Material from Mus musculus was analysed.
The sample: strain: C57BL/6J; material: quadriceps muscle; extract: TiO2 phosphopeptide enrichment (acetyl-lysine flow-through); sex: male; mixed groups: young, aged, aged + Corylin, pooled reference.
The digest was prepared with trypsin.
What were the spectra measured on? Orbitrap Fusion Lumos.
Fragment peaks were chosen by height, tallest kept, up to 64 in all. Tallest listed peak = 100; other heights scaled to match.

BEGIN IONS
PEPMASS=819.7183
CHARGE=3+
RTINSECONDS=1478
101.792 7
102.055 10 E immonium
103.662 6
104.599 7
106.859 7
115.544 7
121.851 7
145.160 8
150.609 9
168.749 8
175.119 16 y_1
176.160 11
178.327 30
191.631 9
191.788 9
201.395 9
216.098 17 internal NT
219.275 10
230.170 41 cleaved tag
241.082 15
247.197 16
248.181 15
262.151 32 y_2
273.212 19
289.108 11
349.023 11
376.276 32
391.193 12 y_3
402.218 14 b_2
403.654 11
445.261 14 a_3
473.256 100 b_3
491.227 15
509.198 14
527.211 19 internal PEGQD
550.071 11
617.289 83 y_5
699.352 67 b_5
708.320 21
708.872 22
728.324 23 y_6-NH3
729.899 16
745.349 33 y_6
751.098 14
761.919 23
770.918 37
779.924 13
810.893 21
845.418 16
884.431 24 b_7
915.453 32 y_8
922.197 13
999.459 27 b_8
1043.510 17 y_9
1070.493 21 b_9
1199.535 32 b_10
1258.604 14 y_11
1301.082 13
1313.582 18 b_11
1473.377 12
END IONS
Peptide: (tmt)-DGAPEGQDAENTQAVQPEESR
Probability: 99%
Modified residues: a TMT 6/10/11-plex tag on the N-terminus
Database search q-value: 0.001
Source protein: ATP-binding cassette sub-family C member 4 (Abcc4, E9Q236)
Taxon: Mus musculus
Stretches of unproven order: D1-G2, P4-E5, G6-Q7, A14-V15, P17-E18